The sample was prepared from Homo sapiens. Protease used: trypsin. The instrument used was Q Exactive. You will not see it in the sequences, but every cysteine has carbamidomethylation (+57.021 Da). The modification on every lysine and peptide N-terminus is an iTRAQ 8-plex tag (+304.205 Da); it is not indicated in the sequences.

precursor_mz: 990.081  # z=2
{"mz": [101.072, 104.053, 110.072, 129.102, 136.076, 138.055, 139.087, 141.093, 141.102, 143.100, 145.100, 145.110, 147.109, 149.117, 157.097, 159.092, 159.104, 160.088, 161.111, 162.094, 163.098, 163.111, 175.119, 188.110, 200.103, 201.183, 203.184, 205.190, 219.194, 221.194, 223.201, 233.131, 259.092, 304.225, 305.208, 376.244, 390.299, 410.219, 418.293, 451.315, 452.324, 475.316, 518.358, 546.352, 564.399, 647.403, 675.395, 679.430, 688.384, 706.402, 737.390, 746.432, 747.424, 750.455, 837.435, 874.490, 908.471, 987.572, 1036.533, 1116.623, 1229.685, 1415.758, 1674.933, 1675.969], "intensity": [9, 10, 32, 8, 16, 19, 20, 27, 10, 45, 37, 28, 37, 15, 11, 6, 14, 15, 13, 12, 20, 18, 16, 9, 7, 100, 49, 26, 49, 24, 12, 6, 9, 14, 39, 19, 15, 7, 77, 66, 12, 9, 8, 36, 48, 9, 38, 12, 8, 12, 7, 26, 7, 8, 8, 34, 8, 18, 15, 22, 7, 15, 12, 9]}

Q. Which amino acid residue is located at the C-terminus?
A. K, that is, lysine.

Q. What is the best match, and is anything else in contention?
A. LQEAQLELADIK - 99%

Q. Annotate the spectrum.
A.
ion	m/z
Q immonium	101.07
intact tag	305.21
a1	390.30
b1	418.29
y1	451.32
a2	518.36
b2	546.35
y2	564.40
a3	647.40
b3	675.40
y3	679.43
b4	746.43
y4	750.46
b5	874.49
b6	987.57
b7	1116.62
b8	1229.69
b10	1415.76